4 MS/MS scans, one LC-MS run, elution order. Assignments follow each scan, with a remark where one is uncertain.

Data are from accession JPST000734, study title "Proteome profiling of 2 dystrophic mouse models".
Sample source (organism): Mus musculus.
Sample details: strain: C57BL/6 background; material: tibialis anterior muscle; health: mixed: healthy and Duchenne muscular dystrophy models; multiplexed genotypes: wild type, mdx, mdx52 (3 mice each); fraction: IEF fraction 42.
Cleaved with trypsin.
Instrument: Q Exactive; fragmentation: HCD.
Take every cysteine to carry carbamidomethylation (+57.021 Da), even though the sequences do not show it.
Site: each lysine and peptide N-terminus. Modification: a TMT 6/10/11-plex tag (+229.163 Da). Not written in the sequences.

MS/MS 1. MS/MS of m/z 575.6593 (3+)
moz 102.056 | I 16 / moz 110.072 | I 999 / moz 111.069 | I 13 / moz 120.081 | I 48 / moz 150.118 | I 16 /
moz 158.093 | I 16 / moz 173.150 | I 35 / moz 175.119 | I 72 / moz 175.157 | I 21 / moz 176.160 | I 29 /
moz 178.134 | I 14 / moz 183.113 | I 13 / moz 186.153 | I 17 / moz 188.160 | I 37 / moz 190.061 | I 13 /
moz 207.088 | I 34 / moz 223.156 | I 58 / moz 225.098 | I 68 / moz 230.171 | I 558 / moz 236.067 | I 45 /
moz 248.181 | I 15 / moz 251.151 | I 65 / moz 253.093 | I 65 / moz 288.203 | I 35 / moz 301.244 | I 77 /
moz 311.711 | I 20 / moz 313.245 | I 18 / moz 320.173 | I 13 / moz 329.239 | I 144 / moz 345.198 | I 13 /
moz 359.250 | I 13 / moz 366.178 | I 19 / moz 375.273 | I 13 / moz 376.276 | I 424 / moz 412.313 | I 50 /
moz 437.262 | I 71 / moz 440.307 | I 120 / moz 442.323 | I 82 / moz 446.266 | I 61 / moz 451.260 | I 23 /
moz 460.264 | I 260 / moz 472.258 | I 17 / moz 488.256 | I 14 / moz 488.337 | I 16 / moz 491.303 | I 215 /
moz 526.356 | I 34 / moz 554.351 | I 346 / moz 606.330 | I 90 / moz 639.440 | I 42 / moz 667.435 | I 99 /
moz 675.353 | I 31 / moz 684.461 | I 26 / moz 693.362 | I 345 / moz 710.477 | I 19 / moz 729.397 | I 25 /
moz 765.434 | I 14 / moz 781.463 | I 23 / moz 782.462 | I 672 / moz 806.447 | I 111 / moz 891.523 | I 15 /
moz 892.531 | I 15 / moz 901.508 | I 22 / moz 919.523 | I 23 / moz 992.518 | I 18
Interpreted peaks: [(376.276, "y(1) +K"), (491.303, "y(2) +D"), (606.330, "y(3) +D"), (693.362, "y(4) +S"), (806.447, "y(5) +L"), (472.258, "y(6)^2 +H"), (440.307, "b(2) +PL"), (554.351, "b(3) +N"), (667.435, "b(4) +I"), (782.462, "b(5) +D"), (919.523, "b(6) +H"), (460.264, "b(6)^2"), (675.353, "b(10)^2"), (359.250, "y(1)-NH3"), (765.434, "b(5)-NH3"), (901.508, "b(6)-H2O"), (451.260, "b(6)-H2O^2"), (412.313, "a(2)"), (526.356, "a(3)"), (639.440, "a(4)"), (891.523, "a(6)"), (223.156, "HL-CO internal"), (225.098, "DH-CO internal"), (251.151, "HL internal"), (253.093, "DH internal"), (366.178, "IDH internal"), (110.072, "immonium H"), (230.171, "tag ion"), (892.531, "a(6) isotope")]
Top candidate: PLNIDHLSDDK - firm
Chemical formula: C70[13C]8H127N17[15N]2O24
Error: +2.9 ppm
Order not shown by the fragments: P1-L2

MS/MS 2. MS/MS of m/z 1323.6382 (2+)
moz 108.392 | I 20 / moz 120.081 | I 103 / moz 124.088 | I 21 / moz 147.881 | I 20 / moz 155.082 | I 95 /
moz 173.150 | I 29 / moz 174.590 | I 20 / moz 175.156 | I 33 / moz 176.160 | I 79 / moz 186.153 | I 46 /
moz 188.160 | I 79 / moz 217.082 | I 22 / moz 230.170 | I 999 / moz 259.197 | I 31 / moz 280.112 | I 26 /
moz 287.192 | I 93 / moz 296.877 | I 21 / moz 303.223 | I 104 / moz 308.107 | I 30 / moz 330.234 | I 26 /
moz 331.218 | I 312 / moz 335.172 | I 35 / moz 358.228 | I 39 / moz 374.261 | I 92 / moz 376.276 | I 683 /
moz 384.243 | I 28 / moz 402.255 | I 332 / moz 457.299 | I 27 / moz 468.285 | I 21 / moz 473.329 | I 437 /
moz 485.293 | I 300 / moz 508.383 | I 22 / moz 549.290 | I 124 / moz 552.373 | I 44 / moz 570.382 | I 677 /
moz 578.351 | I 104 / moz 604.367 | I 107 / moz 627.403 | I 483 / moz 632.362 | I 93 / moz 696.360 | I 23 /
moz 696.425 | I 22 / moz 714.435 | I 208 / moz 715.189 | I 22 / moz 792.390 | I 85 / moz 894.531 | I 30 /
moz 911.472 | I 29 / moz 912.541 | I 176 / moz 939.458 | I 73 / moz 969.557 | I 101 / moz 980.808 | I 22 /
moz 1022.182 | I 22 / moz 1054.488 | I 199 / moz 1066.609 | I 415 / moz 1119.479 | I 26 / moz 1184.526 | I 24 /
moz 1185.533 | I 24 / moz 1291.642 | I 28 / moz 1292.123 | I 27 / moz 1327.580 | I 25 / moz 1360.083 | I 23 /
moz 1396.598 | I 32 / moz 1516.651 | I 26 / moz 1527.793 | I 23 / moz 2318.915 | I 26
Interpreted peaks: [(376.276, "y(1) +K"), (473.329, "y(2) +P"), (570.382, "y(3) +P"), (627.403, "y(4) +G"), (714.435, "y(5) +S"), (912.541, "y(7) +PT"), (969.557, "y(8) +G"), (1066.609, "y(9) +P"), (1527.793, "y(14)"), (331.218, "b(1) +T"), (402.255, "b(2) +A"), (549.290, "b(3) +M[+15.9949]"), (696.360, "b(4) +F"), (552.373, "y(3)-H2O"), (696.425, "y(5)-H2O"), (894.531, "y(7)-H2O"), (384.243, "b(2)-H2O"), (485.293, "b(3)-CH4SO"), (632.362, "b(4)-CH4SO"), (792.390, "b(5)-CH4SO"), (939.458, "b(6)-CH4SO"), (1054.488, "b(7)-CH4SO"), (1327.580, "b(10)-CH4SO"), (303.223, "a(1)"), (374.261, "a(2)"), (155.082, "PG internal"), (280.112, "FC-CO internal"), (308.107, "FC internal"), (120.081, "immonium F"), (230.170, "tag ion")]
Top candidate: TAM[+15.9949]FCFDEGSSTPGPTSGPPK via the M+1 peak - firm
Chemical formula: C109[13C]8H179N25[15N]2O38S2
Order not shown by the fragments: C5-D7, E8-T12, P15-T16

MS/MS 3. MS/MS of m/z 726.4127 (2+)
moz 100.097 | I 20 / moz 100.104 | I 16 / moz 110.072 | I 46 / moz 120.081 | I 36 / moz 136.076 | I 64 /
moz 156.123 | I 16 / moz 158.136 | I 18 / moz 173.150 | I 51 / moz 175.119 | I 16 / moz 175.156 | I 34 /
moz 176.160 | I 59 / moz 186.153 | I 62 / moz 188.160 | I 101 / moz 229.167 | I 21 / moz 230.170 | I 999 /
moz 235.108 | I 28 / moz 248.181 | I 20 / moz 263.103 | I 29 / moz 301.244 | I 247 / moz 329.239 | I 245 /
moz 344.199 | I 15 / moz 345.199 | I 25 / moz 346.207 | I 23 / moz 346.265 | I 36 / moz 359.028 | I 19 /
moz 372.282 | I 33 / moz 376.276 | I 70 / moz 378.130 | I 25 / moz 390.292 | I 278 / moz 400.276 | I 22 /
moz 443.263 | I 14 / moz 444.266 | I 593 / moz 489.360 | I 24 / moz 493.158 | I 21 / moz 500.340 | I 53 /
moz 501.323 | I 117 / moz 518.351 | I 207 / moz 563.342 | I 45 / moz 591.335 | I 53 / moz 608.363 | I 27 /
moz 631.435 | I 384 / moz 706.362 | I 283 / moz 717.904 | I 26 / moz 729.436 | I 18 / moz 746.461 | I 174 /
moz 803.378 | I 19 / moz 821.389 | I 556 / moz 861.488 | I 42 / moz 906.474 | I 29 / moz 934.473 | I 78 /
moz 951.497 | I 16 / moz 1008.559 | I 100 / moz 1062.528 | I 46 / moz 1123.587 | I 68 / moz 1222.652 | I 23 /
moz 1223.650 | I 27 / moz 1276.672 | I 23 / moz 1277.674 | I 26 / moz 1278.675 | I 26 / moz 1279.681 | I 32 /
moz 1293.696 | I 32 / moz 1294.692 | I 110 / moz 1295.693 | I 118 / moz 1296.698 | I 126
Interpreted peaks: no ion series assigned
Top candidate: no confident match

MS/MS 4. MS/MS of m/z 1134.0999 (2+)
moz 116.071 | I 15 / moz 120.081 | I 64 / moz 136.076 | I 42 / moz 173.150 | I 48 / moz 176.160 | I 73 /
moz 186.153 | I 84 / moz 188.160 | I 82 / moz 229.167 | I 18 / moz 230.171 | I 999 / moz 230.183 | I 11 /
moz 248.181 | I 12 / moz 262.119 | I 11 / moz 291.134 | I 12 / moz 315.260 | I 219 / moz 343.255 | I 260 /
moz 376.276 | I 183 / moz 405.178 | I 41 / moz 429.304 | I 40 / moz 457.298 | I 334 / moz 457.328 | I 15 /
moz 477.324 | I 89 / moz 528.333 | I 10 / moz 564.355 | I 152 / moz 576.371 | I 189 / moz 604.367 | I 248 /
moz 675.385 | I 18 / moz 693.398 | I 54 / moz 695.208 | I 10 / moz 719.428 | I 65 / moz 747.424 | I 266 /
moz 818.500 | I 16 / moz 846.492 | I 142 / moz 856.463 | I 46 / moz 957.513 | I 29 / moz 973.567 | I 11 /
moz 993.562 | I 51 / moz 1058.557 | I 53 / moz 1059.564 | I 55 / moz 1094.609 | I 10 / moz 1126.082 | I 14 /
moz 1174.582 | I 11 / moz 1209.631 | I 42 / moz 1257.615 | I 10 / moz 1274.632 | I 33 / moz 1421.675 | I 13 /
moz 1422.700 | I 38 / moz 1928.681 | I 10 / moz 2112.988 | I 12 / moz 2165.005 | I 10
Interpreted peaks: [(376.276, "y(1) +K"), (477.324, "y(2) +T"), (564.355, "y(3) +S"), (693.398, "y(4) +E"), (856.463, "y(5) +Y"), (957.513, "y(6) +T"), (1058.557, "y(7) +T"), (1274.632, "y(9) +TD"), (343.255, "b(1) +I"), (457.298, "b(2) +N"), (604.367, "b(3) +F"), (747.424, "b(4) +E[+14.0157]"), (846.492, "b(5) +V"), (993.562, "b(6) +F"), (1094.609, "b(7) +T"), (1209.631, "b(8) +D"), (675.385, "y(4)-H2O"), (1257.615, "y(9)-NH3"), (315.260, "a(1)"), (429.304, "a(2)"), (576.371, "a(3)"), (719.428, "a(4)"), (818.500, "a(5)"), (262.119, "NF internal"), (291.134, "FE[+14.0157] internal"), (405.178, "NFE[+14.0157] internal"), (120.081, "immonium F"), (136.076, "immonium Y"), (230.171, "tag ion"), (1059.564, "y(7) isotope")]
Top candidate: INFE[+14.0157]VFTDTTYESTK - good
Chemical formula: C98[13C]8H161N19[15N]2O33
Error: +3.4 ppm
Order not shown by the fragments: none